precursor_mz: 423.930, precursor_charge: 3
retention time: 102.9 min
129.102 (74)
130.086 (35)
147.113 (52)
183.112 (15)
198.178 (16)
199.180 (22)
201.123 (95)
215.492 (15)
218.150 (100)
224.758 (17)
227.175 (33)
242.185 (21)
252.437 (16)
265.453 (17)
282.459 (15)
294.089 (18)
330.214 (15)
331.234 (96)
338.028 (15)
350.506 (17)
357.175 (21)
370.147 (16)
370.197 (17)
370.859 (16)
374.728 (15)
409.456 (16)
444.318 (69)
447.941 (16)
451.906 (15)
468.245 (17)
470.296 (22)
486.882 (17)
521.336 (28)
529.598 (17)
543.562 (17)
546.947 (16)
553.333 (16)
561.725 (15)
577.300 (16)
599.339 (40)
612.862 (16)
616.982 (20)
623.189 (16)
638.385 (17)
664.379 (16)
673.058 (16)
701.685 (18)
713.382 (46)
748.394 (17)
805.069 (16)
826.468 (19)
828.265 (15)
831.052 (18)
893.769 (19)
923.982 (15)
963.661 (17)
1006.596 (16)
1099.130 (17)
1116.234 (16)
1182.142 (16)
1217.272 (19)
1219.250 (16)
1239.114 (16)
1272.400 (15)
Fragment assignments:
m/z 129.102: y(1)-H2O
m/z 130.086: y(1)-NH3
m/z 147.113: y(1)
m/z 201.123: a(2)
m/z 218.150: y(2)
m/z 331.234: y(3)
m/z 357.175: internal-LEN
m/z 444.318: y(4)
m/z 470.296: b(4)
m/z 521.336: y(9)^2+
m/z 553.333: b(10)-H2O^2+
m/z 599.339: b(5)
m/z 713.382: b(6)
m/z 826.468: b(7)
ID: DLKLENLLLAK - secure
Modified residues: none
Chemical formula: C58H104N14O17
Matched intensity: 46%
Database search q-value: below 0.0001
Species: Chlamydomonas reinhardtii
Order taken from the database: D1-L2, K3-L4

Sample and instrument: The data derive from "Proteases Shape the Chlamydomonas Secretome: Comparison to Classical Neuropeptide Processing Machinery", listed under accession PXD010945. The specimen is from Chlamydomonas reinhardtii. The sample: material: soluble secretome of mating gametes; extract: SDS-PAGE gel slice, tryptic digest. Proteins were subjected to digestion with trypsin. Tandem mass spectra were obtained on Orbitrap Fusion.